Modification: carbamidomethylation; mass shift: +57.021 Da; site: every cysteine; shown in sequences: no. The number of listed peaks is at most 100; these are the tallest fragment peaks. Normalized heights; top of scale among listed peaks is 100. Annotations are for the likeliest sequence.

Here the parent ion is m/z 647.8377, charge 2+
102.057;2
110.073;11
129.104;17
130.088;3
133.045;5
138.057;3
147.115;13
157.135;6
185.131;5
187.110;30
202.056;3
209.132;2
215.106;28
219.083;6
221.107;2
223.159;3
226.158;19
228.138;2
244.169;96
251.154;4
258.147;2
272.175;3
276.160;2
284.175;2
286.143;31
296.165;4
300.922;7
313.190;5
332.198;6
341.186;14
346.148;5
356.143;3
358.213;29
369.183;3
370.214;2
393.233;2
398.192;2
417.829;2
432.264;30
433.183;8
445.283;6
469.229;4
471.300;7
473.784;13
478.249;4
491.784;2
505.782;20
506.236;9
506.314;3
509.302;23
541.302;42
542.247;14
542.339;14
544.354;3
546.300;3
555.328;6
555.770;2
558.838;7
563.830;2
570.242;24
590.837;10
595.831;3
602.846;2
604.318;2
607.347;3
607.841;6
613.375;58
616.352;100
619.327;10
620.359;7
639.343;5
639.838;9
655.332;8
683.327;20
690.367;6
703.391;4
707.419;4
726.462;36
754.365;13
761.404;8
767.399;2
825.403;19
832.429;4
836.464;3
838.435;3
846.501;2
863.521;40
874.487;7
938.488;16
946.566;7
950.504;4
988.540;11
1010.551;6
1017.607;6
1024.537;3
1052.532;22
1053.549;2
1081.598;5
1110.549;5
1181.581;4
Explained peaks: 147.115 is y1 +K, 332.198 is y3 +GQ, 445.283 is y4 +I, 544.354 is y5 +V, 707.419 is y6 +Y, 836.464 is y7 +E, 950.504 is y8 +N, 1110.549 is y9 +C, 555.770 is y9++, 1181.581 is y10 +A, 185.131 is b2 +IA, 129.104 is y1-H2O, 130.088 is y1-NH3, 258.147 is y2-NH3, 570.242 is b5-H2O, 157.135 is a2, 102.057 is imm E, 133.045 is imm C(cam)
Proposed peptide: IACNEYVIGQK
Match confidence: highly likely, 90%
PTMs: only the fixed ones; Molecular formula: C56H91N15O18S; Backbone bonds with an ion: 9 of 10; Source protein: GntR family transcriptional regulator (RAK27_14740, A0AAW9K8V1); Location: 18-28; Organism: Carnobacterium maltaromaticum; Measured neutral mass: 1293.661 Da
Likely interfering peptide: DVAM[Oxidation]HIAAINPK (2+, m/z 648.35): 215.106 is b2, 244.169 is y2, 286.143 is b3, 358.213 is y3, 433.183 is b4, 471.300 is y4, 542.339 is y5, 613.375 is y6, 683.327 is b6, 726.462 is y7, 754.365 is b7, 825.403 is b8, 863.521 is y8, 938.488 is b9, 1052.532 is b10, 1081.598 is y10

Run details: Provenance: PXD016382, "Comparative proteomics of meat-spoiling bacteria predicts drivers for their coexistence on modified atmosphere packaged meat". Conditions of this sample: material: bacterial cells; medium: meat simulation medium; time: exponential growth phase. The enzyme used for digestion was trypsin. Spectra were recorded on Q Exactive HF-X using HCD fragmentation.